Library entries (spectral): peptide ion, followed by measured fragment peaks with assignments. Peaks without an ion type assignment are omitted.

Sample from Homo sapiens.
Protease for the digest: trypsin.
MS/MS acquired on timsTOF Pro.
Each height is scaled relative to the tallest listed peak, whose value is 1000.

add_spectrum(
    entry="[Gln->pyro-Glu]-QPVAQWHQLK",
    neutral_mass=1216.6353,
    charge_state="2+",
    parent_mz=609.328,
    masses=np.array([280.169, 308.163, 351.204, 379.202, 396.227, 411.720, 507.257, 525.320, 565.289, 600.318, 694.365, 711.395, 822.427, 839.455, 910.491, 940.457, 941.419, 958.459, 1009.564]),
    heights=np.array([171, 338, 217, 488, 145, 257, 238, 1000, 199, 240, 150, 629, 547, 218, 385, 161, 172, 283, 264]),
    ion=["a3", "b3", "a4", "b4", "internal PVAQ", "y6-NH3^2", "b5", "y4", "internal WHQL", "precursor-H2O^2", "y5-NH3", "y5", "y6-NH3", "y6", "y7", "b8-H2O", "b8-NH3", "b8", "y8"]
)
Match probability: 99%

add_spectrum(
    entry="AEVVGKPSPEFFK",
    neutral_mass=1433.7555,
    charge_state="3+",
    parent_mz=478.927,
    masses=np.array([227.105, 285.194, 294.183, 370.210, 374.175, 441.251, 490.264, 521.243, 552.277, 568.312, 617.842, 667.345, 754.387, 833.413, 851.431, 979.535, 1036.538]),
    heights=np.array([76, 60, 69, 77, 54, 128, 87, 83, 40, 85, 90, 686, 98, 118, 1000, 50, 125]),
    ion=["internal PE", "internal VGK", "y2", "internal GKPS", "internal PEF", "y3", "y8^2", "internal PEFF", "y4-H2O", "y10^2", "y11^2", "y5", "y6", "y7-H2O", "y7", "y8", "y9"]
)
Match probability: 99%

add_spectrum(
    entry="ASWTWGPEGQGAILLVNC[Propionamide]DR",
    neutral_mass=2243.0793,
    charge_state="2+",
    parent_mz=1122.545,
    masses=np.array([290.146, 428.196, 578.238, 614.267, 632.284, 671.292, 677.302, 689.302, 790.395, 806.900, 890.943, 899.936, 903.467, 1016.554, 1017.554, 1043.523, 1113.543, 1114.031]),
    heights=np.array([179, 425, 1000, 404, 542, 189, 479, 679, 511, 287, 275, 344, 260, 258, 271, 208, 279, 731]),
    ion=["y2", "b4-H2O", "y4", "b5-H2O", "b5", "b6-H2O", "y5", "b6", "y6", "y15^2", "y16-H2O^2", "y16^2", "y7", "y8", "y8+i", "y18^2", "precursor-H2O^2", "precursor-NH3^2"]
)
Match probability: 99%